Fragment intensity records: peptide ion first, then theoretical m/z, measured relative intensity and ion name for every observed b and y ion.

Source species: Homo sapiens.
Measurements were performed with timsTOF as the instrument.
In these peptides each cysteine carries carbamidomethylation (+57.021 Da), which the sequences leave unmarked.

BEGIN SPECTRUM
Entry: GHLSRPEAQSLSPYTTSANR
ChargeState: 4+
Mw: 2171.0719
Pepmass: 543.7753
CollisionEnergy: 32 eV
195.088 / 58 [b2]
276.156 / 13 [b5^2]
308.172 / 8 [b3]
360.199 / 3 [y3]
395.204 / 13 [b4]
424.722 / 22 [b8^2]
447.231 / 27 [y4]
455.225 / 15 [y8^2]
488.752 / 20 [b9^2]
532.268 / 29 [b10^2]
548.279 / 70 [y5]
551.305 / 2 [b5]
588.810 / 16 [b11^2]
632.326 / 29 [b12^2]
649.326 / 100 [y6]
680.852 / 23 [b13^2]
777.400 / 14 [b7]
811.394 / 2 [y15^2]
812.390 / 21 [y7]
848.437 / 27 [b8]
909.442 / 18 [y8]
976.496 / 8 [b9]
1063.528 / 12 [b10]
1176.612 / 10 [b11]
1196.591 / 7 [y11]
1263.644 / 17 [b12]
END SPECTRUM

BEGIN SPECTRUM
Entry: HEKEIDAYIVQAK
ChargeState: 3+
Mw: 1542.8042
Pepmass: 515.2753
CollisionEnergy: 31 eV
267.109 / 82 [b2]
346.208 / 51 [y3]
445.277 / 100 [y4]
524.246 / 27 [b4]
558.361 / 43 [y5]
637.330 / 67 [b5]
721.424 / 67 [y6]
752.357 / 53 [b6]
792.461 / 61 [y7]
986.458 / 40 [b8]
1099.542 / 57 [b9]
END SPECTRUM

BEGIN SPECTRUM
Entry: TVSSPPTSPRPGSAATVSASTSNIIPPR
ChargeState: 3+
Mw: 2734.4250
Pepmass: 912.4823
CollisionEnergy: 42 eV
369.224 / 45 [y3]
482.309 / 46 [y4]
595.393 / 37 [y5]
626.320 / 38 [b13^2]
670.341 / 9 [b7]
757.373 / 45 [b8]
796.468 / 36 [y7]
797.415 / 64 [b17^2]
840.931 / 34 [b18^2]
863.460 / 100 [y18^2]
897.515 / 93 [y8]
970.490 / 72 [b21^2]
984.547 / 36 [y9]
1055.584 / 26 [y10]
1084.077 / 48 [y22^2]
1132.603 / 59 [y23^2]
1142.616 / 17 [y11]
1181.130 / 66 [y24^2]
1241.685 / 48 [y12]
1268.162 / 24 [y26^2]
1281.164 / 82 [b27^2]
1393.707 / 30 [b15]
END SPECTRUM